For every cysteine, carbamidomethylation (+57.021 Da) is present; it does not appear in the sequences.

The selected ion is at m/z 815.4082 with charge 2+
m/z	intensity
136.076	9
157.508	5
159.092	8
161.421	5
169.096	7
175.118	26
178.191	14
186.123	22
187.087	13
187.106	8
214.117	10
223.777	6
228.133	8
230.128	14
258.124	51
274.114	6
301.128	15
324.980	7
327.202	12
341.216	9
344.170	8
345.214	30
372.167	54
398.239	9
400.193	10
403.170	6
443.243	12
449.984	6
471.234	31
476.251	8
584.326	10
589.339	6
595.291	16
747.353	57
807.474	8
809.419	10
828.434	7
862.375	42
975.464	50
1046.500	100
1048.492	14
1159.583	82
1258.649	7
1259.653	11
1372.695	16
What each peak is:
y1: 175.118
y6: 747.353
y7: 862.375
y8: 975.464
y9: 1046.500
y10: 1159.583
y11: 1258.649
y12: 1372.695
b2: 258.124
b3: 372.167
b4: 471.234
a2: 230.128
a3: 344.170
a4: 443.243
int NV-CO: 186.123
int NV: 214.117
int WN: 301.128
int NVL: 327.202
int NVLA: 398.239
immonium W: 159.092
y11 13C: 1259.653
Possible peptides:
- AWNVLALDGSNWQR [very strong, 99%]
Modified residues: none | Formula: C73H108N22O21 | Calculated mass: 1628.8059 Da | Precursor mass error: -2.5 ppm | Intensity explained: 74% | Cleavages seen: 8 of 13 | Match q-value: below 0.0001 | Protein: F-box/LRR-repeat protein 20 (FBXL20, Q96IG2) | Residues: 54-67 | Taxon: Homo sapiens | Measured neutral mass: 1628.802 Da

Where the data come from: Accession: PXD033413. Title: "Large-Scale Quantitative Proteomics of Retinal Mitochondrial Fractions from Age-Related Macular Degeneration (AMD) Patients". Source organism: Homo sapiens. The sample: material: retinal pigment epithelium, organelle-enriched fraction; clinical group: no AMD (Minnesota Grading System stage 1). Digested with trypsin. Spectra were acquired on Orbitrap Fusion Lumos.